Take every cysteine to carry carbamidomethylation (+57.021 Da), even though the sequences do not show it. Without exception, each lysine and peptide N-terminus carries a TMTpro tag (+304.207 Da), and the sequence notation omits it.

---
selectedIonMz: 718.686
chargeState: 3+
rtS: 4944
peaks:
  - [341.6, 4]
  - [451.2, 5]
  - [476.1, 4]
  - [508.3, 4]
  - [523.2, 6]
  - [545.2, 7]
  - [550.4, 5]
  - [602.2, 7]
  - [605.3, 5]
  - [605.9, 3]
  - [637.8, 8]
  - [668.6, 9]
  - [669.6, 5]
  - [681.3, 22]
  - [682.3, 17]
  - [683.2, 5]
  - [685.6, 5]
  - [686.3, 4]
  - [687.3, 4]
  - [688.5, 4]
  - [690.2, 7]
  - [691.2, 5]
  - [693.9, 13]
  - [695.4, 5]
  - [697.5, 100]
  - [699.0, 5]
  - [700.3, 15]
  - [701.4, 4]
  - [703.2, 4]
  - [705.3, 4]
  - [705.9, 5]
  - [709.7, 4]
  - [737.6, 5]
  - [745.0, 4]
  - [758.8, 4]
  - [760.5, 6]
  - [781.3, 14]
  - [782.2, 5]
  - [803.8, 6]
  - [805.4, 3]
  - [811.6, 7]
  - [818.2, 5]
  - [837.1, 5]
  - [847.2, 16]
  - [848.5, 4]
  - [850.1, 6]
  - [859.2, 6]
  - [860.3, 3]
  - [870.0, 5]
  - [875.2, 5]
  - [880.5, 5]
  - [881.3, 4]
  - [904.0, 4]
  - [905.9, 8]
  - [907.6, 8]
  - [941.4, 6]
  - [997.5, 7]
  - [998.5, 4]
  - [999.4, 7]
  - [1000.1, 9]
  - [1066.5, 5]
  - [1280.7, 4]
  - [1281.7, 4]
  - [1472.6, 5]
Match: MNMPYM[+15.9949]DAVVHEIQR (firm)
Modifications: oxidation on M6
Intensity explained: 24%
From protein: Cytochrome P450 2E1 (Cyp2e1, Q05421)
Location: 345-359
Precursor neutral mass: 2153.036 Da
Fragment annotation:
- 545.2: y4
- 682.3: y5
- 781.3: y6
- 880.5: y7
- 1066.5: y9
- 681.3: b3
- 941.4: b5
- 602.2: b7 2+
- 637.8: b8 2+
- 687.3: b9 2+
- 1472.6: b10
- 805.4: b11 2+
- 870.0: b12 2+
- 683.2: y5 isotope
- 782.2: y6 isotope

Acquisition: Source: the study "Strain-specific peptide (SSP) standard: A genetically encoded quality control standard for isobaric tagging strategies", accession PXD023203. The biological material was derived from Mus musculus. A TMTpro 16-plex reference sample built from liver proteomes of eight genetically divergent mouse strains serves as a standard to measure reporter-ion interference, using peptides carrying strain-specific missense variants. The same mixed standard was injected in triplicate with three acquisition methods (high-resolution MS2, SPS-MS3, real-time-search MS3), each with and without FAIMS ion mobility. Recorded for this sample: material: liver; mixed channels: liver from 8 mouse strains (129S1/SvImJ, A/J, C57BL/6J, CAST/EiJ, NOD/ShiLtJ, NZO/HlLtJ, PWK/PhJ, WSB/EiJ). The proteins had been digested by trypsin. Fragmentation was carried out by CID, with Orbitrap Eclipse as the instrument. Low-resolution MS/MS; allow 0.5 m/z on fragment masses.